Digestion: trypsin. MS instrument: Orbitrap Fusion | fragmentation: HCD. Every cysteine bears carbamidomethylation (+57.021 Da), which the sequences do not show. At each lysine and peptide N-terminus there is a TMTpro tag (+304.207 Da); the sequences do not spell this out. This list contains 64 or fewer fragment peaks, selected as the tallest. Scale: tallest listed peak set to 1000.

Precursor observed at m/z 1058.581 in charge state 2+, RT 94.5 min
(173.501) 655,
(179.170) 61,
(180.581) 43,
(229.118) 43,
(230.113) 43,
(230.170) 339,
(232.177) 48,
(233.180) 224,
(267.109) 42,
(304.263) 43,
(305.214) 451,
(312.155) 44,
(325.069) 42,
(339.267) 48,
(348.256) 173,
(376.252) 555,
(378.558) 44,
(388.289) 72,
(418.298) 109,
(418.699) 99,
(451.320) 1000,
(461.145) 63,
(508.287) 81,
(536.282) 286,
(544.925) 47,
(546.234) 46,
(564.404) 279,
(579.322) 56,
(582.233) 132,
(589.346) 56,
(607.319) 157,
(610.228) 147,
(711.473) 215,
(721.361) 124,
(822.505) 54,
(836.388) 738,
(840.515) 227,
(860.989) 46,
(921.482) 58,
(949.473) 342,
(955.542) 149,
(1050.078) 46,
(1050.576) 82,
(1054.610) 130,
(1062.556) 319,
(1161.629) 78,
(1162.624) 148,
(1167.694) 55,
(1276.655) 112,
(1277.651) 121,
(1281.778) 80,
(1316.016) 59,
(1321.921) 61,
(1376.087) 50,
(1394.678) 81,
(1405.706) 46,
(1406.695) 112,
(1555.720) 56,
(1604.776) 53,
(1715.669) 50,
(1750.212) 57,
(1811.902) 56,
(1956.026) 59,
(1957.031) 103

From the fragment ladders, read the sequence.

The neutral mass of the precursor (m/z 1058.581, 2+) is 2115.147 Da.

y ions read from the C-terminal end; the starting point is water plus a proton (19.018):
y1 451.320: +432.302 = K(+304.21)
y2 564.404: +113.084 = L/I
y3 711.473: +147.069 = F
y4 840.515: +129.042 = E
y5 955.542: +115.027 = D
y6 1054.610: +99.068 = V
y7 1167.694: +113.084 = L/I
The whole peptide (MH+) lies 948.46 above the last y ion, matching a gap (residues unknown)

From a start of one proton (1.007), the b ions read from the N-terminal end:
b1 376.252: +375.245 = A with the terminal +304.21
b2 536.282: +160.030 = C(+57.02)
b3 607.319: +71.037 = A
b4 721.361: +114.042 = N
b5 836.388: +115.027 = D
b6 949.473: +113.085 = L/I
b7 1062.556: +113.083 = L/I
b8 1161.629: +99.073 = V
b9 1276.655: +115.026 = D
b10 1405.706: +129.051 = E
From the last b ion up to MH+ less water: 692.44 = a gap (residues unknown)

ACANDLLVDEFLK, calculated mass 2115.153 Da, is the peptide that was matched. The masses do not tell L from I, so that choice is not read from the ladders.

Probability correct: 99%
Marked peaks:
229.118  internal DL
305.214  cleaved tag
348.256  a1
376.252  b1
451.320  y1
461.145  internal CAND
508.287  a2
536.282  b2
564.404  y2
579.322  a3
607.319  b3
711.473  y3
721.361  b4
822.505  y4-H2O
836.388  b5
840.515  y4
921.482  a6
949.473  b6
955.542  y5
1050.078  parent-NH3++
1050.576  parent-NH3++ 13C
1054.610  y6
1062.556  b7
1161.629  b8
1167.694  y7
1276.655  b9
1277.651  b9 13C
1405.706  b10